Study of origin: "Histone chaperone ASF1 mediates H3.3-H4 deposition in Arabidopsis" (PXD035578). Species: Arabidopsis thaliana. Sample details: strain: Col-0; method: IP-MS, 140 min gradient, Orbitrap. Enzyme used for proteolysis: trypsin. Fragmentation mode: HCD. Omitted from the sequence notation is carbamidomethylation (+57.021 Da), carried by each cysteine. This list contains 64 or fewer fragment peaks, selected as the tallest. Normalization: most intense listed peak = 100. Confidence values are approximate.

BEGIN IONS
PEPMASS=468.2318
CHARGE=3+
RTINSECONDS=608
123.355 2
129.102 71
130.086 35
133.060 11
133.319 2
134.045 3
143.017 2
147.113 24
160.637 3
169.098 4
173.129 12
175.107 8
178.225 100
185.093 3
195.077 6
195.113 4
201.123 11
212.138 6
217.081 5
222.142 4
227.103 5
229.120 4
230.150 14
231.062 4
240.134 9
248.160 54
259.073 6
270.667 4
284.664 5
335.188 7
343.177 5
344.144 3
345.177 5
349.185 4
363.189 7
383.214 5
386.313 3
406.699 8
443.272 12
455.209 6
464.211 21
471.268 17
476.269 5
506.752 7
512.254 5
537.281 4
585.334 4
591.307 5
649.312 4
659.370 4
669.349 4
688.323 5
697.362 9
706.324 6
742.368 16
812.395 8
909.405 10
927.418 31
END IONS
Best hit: GKREPEDDIDTK - 0.99
Elemental formula: C57H95N17O24
Precursor error: -0.0 ppm
Intensity explained: 59%
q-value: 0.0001
Measured neutral mass: 1401.674 Da
Residues whose order the peaks leave open: G1-E4
Annotated peaks: 129.10 [y1-H2O], 130.09 [y1-NH3], 147.11 [y1], 169.10 [b2-NH3], 201.12 [internal DI-CO], 217.08 [internal DT], 227.10 [internal EP], 229.12 [internal DI], 230.15 [y2-H2O], 231.06 [internal DD], 248.16 [y2], 284.66 [b5++], 344.14 [internal DDI], 345.18 [y3-H2O], 349.19 [b6++], 363.19 [y3], 406.70 [b7++], 443.27 [a4], 455.21 [b8-H2O++], 464.21 [b8++], 471.27 [b4], 476.27 [y4], 697.36 [b6], 706.32 [y6], 812.40 [b7], 909.41 [b8-H2O], 927.42 [b8]